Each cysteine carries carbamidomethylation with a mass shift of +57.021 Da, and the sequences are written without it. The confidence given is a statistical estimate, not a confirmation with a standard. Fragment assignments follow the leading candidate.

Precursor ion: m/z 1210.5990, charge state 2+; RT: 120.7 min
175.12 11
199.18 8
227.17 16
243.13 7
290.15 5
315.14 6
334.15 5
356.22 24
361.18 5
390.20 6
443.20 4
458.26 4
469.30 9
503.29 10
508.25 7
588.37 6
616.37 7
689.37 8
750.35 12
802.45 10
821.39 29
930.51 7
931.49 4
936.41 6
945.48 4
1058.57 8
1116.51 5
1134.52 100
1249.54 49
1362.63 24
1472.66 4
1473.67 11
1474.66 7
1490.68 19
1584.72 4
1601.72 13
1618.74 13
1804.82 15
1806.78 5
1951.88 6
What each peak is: 175.12 y1, 290.15 y2, 361.18 y3, 508.25 y4, 750.35 y7, 821.39 y8, 936.41 y9, 1134.52 y11, 1249.54 y12, 1362.63 y13, 1490.68 y14, 1618.74 y15, 1804.82 y16, 1951.88 y17, 227.17 b2, 356.22 b3, 469.30 b4, 616.37 b5, 802.45 b6, 930.51 b7, 1058.57 b8, 1116.51 y11-H2O, 1472.66 y14-H2O, 1601.72 y15-NH3, 199.18 a2, 588.37 a5, 243.13 int LE, 315.14 int WQ, 334.15 int FW, 390.20 int ELF, 443.20 int WQQ, 503.29 int LELF
Match: LLELFWQQIDPTDAGGQFADR (99%)
Mods: none | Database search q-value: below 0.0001 | From protein: Peptide methionine sulfoxide reductase MsrA (msrA, A0ABM5LXQ4) | Protein positions: 73-93 | Organism: Bacillus atrophaeus | Observed mass: 2419.183 Da | Order taken from the database: P11-T12, G15-Q17

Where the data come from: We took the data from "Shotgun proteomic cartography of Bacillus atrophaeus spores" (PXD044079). Material from Bacillus atrophaeus ATCC 9372 was analysed. Enzyme used for proteolysis: trypsin. Spectra were acquired on Q Exactive HF.